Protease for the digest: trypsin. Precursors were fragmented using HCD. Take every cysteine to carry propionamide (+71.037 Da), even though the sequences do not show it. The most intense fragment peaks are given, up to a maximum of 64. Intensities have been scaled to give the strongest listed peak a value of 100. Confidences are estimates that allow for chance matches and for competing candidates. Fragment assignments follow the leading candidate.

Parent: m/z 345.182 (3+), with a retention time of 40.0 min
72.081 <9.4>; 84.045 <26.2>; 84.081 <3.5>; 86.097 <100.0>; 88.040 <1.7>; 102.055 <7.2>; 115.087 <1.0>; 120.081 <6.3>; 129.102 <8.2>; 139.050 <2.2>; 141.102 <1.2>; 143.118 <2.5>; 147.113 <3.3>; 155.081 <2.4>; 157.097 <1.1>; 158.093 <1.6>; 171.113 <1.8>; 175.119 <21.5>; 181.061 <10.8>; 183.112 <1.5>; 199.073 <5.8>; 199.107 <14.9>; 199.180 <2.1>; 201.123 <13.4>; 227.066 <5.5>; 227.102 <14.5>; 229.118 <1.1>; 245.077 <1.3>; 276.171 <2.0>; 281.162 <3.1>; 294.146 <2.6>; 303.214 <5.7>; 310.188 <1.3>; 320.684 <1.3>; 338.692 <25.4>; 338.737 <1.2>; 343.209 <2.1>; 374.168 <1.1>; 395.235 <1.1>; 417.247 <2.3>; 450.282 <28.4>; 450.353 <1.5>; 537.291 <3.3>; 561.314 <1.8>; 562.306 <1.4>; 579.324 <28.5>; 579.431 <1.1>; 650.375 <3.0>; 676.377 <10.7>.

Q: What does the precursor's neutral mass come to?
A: Multiplying (m/z − 1.00728) by 3 gives a neutral mass of 1032.524 Da.

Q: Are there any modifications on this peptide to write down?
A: None to report.

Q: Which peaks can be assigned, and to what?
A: 84.045 is imm(E-H2O) | 84.081 is imm(K-NH3) | 86.097 is imm(L/I) | 88.040 is imm(D) | 102.055 is a1 | 120.081 is imm(F) | 158.093 is y1-NH3 | 175.119 is y1 | 199.107 is int PE-CO | 201.123 is int DL-CO | 227.066 is b2-H2O | 227.102 is int PE | 229.118 is int DL | 245.077 is b2 | 276.171 is int FK | 281.162 is y4-H2O²⁺ | 303.214 is y2 | 338.692 is y5²⁺ | 374.168 is int PEF | 395.235 is y6²⁺ | 450.282 is y3 | 561.314 is y4-H2O | 579.324 is y4 | 676.377 is y5

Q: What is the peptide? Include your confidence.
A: EDLPEFKR
Reliability: 0.99

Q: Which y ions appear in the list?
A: y1, y2, y3, y4, y5 and y6.

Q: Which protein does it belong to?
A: 30S ribosomal protein S15 (PANT1444_LOCUS8162, A0A7S0EHK2, Phaeocystis antarctica), residues 162 to 169 (other genes whose proteins hold it: 2).

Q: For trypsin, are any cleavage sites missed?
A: Missed cleavages: 1; C-terminal to K7.

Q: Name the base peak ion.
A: m/z 86.097 is assigned as imm(L/I), that is, the immonium ion of leucine or isoleucine.